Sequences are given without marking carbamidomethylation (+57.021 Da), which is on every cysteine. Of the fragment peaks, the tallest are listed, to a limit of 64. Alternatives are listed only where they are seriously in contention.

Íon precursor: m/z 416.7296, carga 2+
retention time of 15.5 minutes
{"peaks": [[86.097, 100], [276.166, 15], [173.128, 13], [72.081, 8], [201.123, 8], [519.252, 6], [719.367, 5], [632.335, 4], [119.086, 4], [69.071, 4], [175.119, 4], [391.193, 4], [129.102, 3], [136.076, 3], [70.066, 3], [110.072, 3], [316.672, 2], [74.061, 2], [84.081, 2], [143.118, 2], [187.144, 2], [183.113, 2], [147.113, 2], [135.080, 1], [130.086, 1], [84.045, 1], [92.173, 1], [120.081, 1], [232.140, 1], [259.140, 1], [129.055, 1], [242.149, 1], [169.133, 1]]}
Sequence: ISIQDTR
How sure: 0.99
Modified residues: none
Elemental formula: C34H61N11O13
Error: -0.5 ppm
Bonds covered: 6 of 6
Order not shown by the fragments: none
Fragment annotation:
- imm(L/I), 86.10
- y2, 276.17
- a2, 173.13
- b2, 201.12
- y4, 519.25
- y6, 719.37
- y5, 632.34
- y1, 175.12
- y3, 391.19
- y5^2, 316.67
- imm(T), 74.06
- b2-H2O, 183.11
- imm(Q-NH3), 84.05
- y2-NH3, 259.14
- internal IQ, 242.15

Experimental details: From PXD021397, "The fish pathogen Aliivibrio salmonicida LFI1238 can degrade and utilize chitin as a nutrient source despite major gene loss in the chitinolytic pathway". The material is from Aliivibrio salmonicida LFI1238. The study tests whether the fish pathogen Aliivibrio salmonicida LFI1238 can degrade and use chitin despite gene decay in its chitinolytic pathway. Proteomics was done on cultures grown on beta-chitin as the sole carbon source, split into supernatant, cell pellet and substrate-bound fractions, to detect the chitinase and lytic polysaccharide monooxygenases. Enzyme used for proteolysis: trypsin. For these measurements the instrument was Q Exactive and fragmentation was done by HCD.